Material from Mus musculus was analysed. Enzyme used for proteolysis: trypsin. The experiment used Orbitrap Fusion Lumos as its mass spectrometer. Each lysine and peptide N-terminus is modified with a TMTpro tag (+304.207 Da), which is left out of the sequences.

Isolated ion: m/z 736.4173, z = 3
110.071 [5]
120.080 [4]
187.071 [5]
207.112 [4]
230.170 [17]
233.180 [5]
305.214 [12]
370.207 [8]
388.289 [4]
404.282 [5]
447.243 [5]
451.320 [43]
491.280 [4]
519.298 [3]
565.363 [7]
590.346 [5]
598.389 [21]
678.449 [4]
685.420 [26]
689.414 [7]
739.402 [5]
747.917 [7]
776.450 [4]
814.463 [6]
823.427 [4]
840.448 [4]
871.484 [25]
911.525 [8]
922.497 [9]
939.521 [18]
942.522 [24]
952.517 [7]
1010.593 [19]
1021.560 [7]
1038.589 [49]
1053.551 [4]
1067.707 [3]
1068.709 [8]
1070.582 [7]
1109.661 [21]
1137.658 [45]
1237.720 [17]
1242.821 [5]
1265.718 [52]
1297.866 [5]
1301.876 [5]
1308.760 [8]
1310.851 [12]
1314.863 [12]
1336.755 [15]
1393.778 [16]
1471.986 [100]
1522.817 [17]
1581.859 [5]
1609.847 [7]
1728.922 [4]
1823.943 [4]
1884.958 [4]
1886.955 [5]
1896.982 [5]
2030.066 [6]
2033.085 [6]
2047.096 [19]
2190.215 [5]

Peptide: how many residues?
14 residues.

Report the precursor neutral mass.
Subtract 1.00728 from the m/z and multiply the result by 3: 2206.230 Da.

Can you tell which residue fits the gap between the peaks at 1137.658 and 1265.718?
The two peaks differ by 128.060; this matches glutamine (Q), residue mass 128.059.

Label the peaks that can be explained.
120.080,immonium F
187.071,GE internal
305.214,whole tag
370.207,b3^2+
451.320,y1
598.389,y2
685.420,y3
739.402,b3
814.463,y4
823.427,b4-17
840.448,b4
871.484,y5
911.525,a5
922.497,b5-17
939.521,b5
942.522,y6
1010.593,a6
1021.560,b6-17
1038.589,b6
1053.551,y7-17
1070.582,y7
1109.661,a7
1137.658,b7
1237.720,a8
1265.718,b8
1308.760,a9
1336.755,b9
1393.778,b10
1522.817,b11
1581.859,a12
1609.847,b12

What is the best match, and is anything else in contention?
YRDTVVVQAGESFK
Conf.: near certain

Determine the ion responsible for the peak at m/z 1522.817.
It is b11 at m/z 1522.817: the first 11 residues (YRDTVVVQAGE), charge 1+.

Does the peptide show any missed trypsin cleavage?
Cleavage did not occur after R2; the total is 1.

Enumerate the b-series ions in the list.
b3, b4, b5, b6, b7, b8, b9, b10, b11 and b12.

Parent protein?
Titin (Ttn, A2ASS6), residues 24338 to 24351.